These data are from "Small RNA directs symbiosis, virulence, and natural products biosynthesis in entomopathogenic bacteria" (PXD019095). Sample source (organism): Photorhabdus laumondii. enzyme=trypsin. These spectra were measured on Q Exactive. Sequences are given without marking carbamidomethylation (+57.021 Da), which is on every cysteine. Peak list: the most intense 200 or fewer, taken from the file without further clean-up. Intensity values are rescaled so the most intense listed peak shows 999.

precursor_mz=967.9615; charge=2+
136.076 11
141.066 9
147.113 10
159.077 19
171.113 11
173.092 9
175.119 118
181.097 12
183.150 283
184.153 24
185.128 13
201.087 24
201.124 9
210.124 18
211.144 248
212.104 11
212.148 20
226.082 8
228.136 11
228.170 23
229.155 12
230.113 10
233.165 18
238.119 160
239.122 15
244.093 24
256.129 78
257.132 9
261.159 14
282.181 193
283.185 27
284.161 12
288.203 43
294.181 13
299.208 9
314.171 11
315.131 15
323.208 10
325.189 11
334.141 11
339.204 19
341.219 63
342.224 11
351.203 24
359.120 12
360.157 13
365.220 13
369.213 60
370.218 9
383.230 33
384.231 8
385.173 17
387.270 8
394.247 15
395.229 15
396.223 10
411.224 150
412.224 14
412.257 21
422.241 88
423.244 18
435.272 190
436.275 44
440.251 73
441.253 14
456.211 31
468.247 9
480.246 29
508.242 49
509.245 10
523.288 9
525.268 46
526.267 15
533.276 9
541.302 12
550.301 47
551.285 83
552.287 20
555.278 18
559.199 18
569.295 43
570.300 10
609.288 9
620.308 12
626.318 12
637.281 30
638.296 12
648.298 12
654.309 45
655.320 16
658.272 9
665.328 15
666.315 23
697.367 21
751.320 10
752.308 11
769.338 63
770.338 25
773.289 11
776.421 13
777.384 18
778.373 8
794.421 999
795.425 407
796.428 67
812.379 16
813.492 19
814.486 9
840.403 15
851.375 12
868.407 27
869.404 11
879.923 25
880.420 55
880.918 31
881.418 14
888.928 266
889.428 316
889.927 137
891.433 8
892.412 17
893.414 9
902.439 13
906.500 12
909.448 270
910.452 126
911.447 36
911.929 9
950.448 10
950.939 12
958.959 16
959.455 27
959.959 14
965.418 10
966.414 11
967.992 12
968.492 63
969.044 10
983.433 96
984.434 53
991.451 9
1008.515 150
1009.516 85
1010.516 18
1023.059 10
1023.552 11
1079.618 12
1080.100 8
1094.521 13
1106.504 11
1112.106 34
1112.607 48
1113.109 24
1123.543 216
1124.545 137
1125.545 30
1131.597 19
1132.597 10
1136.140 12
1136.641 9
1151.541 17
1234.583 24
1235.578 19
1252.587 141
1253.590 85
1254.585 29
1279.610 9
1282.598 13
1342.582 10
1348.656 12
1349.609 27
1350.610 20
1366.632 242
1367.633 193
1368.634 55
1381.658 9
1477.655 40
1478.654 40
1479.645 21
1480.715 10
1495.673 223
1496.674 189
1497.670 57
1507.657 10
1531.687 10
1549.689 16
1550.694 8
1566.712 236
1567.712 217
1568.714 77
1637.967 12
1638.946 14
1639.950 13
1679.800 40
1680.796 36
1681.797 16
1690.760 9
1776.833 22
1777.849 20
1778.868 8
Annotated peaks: 175.119 = y1 +R; 288.203 = y2 +I; 435.272 = y3 +F; 550.301 = y4 +D; 697.367 = y5 +F; 794.421 = y6 +P; 909.448 = y7 +D; 1008.515 = y8 +V; 1123.543 = y9 +D; 1252.587 = y10 +E; 1366.632 = y11 +N; 1495.673 = y12 +E; 1566.712 = y13 +A; 1679.800 = y14 +L; 840.403 = y14++; 1776.833 = y15 +P; 888.928 = y15++; 159.077 = b2 +GT; 256.129 = b3 +P; 369.213 = b4 +L; 440.251 = b5 +A; 569.295 = b6 +E; 812.379 = b8 +NE; 533.276 = y4-NH3; 891.433 = y7-H2O; 1234.583 = y10-H2O; 1349.609 = y11-NH3; 1477.655 = y12-H2O; 1478.654 = y12-NH3; 1549.689 = y13-NH3; 879.923 = y15-H2O++; 880.420 = y15-NH3++; 141.066 = b2-H2O; 238.119 = b3-H2O; 351.203 = b4-H2O; 422.241 = b5-H2O; 551.285 = b6-H2O; 665.328 = b7-H2O; 666.315 = b7-NH3; 228.136 = a3; 341.219 = a4; 412.257 = a5; 541.302 = a6; 958.959 = parent-H2O++; 959.455 = parent-NH3++; 173.092 = int(AE-CO); 183.150 = int(PL-CO); 185.128 = int(LA); 201.087 = int(AE); 211.144 = int(PL); 226.082 = int(EN-H2O); 233.165 = int(FI-CO); 244.093 = int(EN); 261.159 = int(FI); 282.181 = int(PLA); 314.171 = int(LAE); 315.131 = int(AEN); 359.120 = int(NED); 360.157 = int(DPF); 383.230 = int(TPLA); 411.224 = int(PLAE); 525.268 = int(PLAEN); 620.308 = int(PFDFI); 654.309 = int(PLAENE); 184.153 = int(PL-CO) 13C; 212.148 = int(PL) 13C; 239.122 = b3-H2O 13C; 257.132 = b3 13C; 283.185 = int(PLA) 13C; 342.224 = a4 13C; 370.218 = b4 13C; 384.231 = int(TPLA) 13C; 412.224 = int(PLAE) 13C; 423.244 = b5-H2O 13C; 436.275 = y3 13C; 441.253 = b5 13C; 526.267 = int(PLAEN) 13C; 552.287 = b6-H2O 13C; 570.300 = b6 13C; 655.320 = int(PLAENE) 13C; 795.425 = y6 13C; 796.428 = y6 13C2; 880.918 = y15-NH3++ 13C; 881.418 = y15-NH3++ 13C2; 889.428 = y15++ 13C; 889.927 = y15++ 13C2; 910.452 = y7 13C; 911.447 = y7 13C2; 959.959 = parent-NH3++ 13C; 1009.516 = y8 13C; 1010.516 = y8 13C2; 1124.545 = y9 13C; 1125.545 = y9 13C2; 1235.578 = y10-H2O 13C; 1253.590 = y10 13C; 1254.585 = y10 13C2; 1350.610 = y11-NH3 13C; 1367.633 = y11 13C; 1368.634 = y11 13C2; 1479.645 = y12-NH3 13C; 1496.674 = y12 13C; 1497.670 = y12 13C2; 1550.694 = y13-NH3 13C; 1567.712 = y13 13C; 1568.714 = y13 13C2; 1680.796 = y14 13C; 1681.797 = y14 13C2; 1777.849 = y15 13C; 1778.868 = y15 13C2
Match: GTPLAENEDVDPFDFIR
Confidence in the match: 99%
Mods: none
Theoretical neutral mass: 1933.9058 Da
Error: +1.4 ppm
Share of listed intensity explained: 85%
Protein: Biotin synthase (bioB, Q7N6Q7)
Observed mass: 1933.908 Da
Residues whose order the peaks leave open: G1-T2